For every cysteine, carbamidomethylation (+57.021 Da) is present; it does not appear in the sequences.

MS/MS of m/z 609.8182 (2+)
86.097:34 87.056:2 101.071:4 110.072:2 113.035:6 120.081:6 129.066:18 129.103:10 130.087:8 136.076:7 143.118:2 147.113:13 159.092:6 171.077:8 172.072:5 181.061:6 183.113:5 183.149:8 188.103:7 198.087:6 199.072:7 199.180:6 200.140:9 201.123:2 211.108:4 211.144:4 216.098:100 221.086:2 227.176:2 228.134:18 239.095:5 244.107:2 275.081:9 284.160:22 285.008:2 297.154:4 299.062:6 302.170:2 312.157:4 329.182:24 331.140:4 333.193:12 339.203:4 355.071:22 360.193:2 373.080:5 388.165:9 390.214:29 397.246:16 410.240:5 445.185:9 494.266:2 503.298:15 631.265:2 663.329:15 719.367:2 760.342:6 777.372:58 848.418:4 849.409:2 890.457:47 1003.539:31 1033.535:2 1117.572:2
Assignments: immonium L/I at 86.097 | immonium N at 87.056 | y1-H2O at 129.103 | y1-NH3 at 130.087 | y1 at 147.113 | immonium W at 159.092 | a2 at 188.103 | b2-H2O at 198.087 | b2-NH3 at 199.072 | internal-LL-CO at 199.180 | internal-NL-CO at 200.140 | b2 at 216.098 | internal-LL at 227.176 | internal-NL at 228.134 | internal-GW at 244.107 | internal-NC at 275.081 | b3-NH3 at 312.157 | b3 at 329.182 | y2 at 333.193 | internal-LNC at 388.165 | y3 at 390.214 | internal-NCLG at 445.185 | y4 at 503.298 | y5 at 663.329 | y6-NH3 at 760.342 | y6 at 777.372 | y7 at 890.457 | y8 at 1003.539
Likeliest peptide: TNLLNCLGWK
Confidence: 0.99
Modifications: only the fixed ones | Mass error: -0.7 ppm | Backbone bonds with an ion: 8 of 9 | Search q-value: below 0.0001 | Observed mass: 1217.622 Da | Residues whose order the peaks leave open: T1-N2

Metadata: The analysed material came from Verticillium dahliae JR2. For digestion, trypsin was used. Instrument used: Q Exactive HF. Peaks come from MaxQuant's processed lists, in which most multiply charged fragments are given as 1+.